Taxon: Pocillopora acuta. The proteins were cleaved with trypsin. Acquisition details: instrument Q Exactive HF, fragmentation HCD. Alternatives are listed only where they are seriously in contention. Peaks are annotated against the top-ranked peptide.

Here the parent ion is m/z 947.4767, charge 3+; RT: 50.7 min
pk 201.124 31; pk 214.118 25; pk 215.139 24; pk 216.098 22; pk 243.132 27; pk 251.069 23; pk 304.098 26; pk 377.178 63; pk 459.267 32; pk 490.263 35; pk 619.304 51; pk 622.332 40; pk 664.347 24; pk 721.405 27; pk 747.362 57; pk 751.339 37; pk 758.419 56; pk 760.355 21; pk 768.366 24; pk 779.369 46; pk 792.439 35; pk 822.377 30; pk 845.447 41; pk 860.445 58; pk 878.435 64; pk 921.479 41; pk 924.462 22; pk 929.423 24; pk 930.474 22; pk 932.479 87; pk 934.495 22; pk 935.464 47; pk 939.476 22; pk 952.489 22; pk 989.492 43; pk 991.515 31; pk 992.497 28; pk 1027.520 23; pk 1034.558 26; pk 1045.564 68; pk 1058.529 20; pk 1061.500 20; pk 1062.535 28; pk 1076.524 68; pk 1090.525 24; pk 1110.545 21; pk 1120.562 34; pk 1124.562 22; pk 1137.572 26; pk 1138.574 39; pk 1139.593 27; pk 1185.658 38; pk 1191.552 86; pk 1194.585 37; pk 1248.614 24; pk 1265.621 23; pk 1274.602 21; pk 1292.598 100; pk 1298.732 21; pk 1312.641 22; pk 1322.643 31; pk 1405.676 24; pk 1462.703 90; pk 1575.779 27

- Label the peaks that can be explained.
  377.178 y3 +SDR | 490.263 y4 +I | 619.304 y5 +E | 747.362 y6 +Q | 860.445 y7 +L | 989.492 y8 +E | 1076.524 y9 +S | 1191.552 y10 +D | 1292.598 y11 +T | 1405.676 y12 +L | 1462.703 y13 +G | 1575.779 y14 +L | 214.118 b2 +NV | 768.366 b7 | 952.489 b9 +AL | 1137.572 b11 +GQ | 1265.621 b12 +Q | 1274.602 y11-H2O | 751.339 b7-NH3 | 822.377 b8-NH3 | 935.464 b9-NH3 | 991.515 b10-H2O | 992.497 b10-NH3 | 1248.614 b12-NH3 | 201.124 internal IS | 215.139 internal LT | 243.132 internal EL

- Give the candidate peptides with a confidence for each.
  1. NVGPDWVALGQQLGLTDSELQEISDR (high, 99%)

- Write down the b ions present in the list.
  b2, b7, b9, b11 and b12.